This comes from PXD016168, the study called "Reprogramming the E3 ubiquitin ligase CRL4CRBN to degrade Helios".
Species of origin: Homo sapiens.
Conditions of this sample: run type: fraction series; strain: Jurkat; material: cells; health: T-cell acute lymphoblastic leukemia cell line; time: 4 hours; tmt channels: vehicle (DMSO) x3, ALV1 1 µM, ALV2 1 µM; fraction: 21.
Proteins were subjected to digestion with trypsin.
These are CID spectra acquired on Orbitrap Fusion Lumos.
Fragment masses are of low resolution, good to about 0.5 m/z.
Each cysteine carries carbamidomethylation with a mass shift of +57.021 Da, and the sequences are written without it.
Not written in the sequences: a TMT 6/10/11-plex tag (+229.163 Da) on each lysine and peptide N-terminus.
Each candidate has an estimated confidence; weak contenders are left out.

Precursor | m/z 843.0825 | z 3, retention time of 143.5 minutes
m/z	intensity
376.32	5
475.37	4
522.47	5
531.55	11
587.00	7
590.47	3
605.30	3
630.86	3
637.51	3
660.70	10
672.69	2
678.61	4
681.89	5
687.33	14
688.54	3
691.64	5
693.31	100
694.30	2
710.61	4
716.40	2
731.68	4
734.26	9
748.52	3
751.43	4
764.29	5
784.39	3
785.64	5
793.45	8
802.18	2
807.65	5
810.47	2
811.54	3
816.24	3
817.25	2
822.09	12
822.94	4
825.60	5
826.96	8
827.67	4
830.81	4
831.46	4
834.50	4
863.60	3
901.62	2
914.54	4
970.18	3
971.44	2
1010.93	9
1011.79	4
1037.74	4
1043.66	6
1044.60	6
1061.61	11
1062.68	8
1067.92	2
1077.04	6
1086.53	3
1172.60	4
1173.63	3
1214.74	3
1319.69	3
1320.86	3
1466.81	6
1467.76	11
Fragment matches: 376.32 -> y1, 590.47 -> y3, 691.64 -> y4, 748.52 -> y5, 863.60 -> y6, 1061.61 -> y8, 531.55 -> y8 2+, 678.61 -> y10 2+, 807.65 -> y12 2+, 751.43 -> b5, 914.54 -> b6, 1172.60 -> b8, 1319.69 -> b9, 660.70 -> b9 2+, 1466.81 -> b10, 1467.76 -> y11-NH3, 734.26 -> b10 2+ or y11-H2O 2+, 1062.68 -> y8 13C, 1173.63 -> b8 13C, 1320.86 -> b9 13C
Proposed peptide: TGSYIYEEFM[+15.9949]PTDGTDVK
P(correct): 99%
Mods: oxidation on M10; Elemental formula: C107[13C]8H173N21[15N]2O38S; Bond coverage: 10 of 17; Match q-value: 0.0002